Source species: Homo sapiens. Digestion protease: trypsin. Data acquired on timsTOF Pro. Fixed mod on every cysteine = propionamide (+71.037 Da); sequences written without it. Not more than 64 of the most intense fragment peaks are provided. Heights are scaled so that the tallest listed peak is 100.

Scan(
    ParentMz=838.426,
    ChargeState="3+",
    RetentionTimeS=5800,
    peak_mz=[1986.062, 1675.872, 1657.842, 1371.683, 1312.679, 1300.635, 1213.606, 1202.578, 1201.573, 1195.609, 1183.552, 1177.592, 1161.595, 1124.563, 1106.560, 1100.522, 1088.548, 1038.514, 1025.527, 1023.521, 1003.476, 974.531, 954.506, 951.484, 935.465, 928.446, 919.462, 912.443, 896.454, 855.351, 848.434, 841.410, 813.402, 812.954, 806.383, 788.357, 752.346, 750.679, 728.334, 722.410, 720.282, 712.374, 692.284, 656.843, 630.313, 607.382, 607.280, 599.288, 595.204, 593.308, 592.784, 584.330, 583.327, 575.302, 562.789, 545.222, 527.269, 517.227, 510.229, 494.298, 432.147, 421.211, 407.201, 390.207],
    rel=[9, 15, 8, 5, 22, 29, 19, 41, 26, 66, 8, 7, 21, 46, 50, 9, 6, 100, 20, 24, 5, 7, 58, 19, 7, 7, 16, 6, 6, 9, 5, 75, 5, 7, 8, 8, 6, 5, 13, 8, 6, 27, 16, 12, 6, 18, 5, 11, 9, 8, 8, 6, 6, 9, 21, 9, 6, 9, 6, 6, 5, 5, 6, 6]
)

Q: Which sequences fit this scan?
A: IPLQMEELSTAVYSNDDLFISK
Confidence: 99%

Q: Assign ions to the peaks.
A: {"y4": 494.298, "y5": 607.382, "y6": 722.410, "y8": 951.484, "y9": 1038.514, "y10": 1201.573, "y11": 1300.635, "y12": 1371.683, "b5": 583.327, "b6": 712.374, "b7": 841.410, "b8": 954.506, "b11": 1213.606, "b12": 1312.679, "y10-18": 1183.552, "y10-17^2": 592.784, "b9-18": 1023.521, "b10-18": 1124.563, "b11-18": 1195.609, "internal AVYS": 421.211, "internal PLQME": 599.288, "internal PLQMEE": 728.334}

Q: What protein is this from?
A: Reticulon-4 (RTN4, Q9NQC3), residues 828 to 849.

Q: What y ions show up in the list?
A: y4, y5, y6, y8, y9, y10, y11 and y12.

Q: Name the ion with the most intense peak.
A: m/z 1038.514 is y9: the last 9 residues (SNDDLFISK), charge 1+.

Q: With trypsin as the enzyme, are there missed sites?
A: It has none.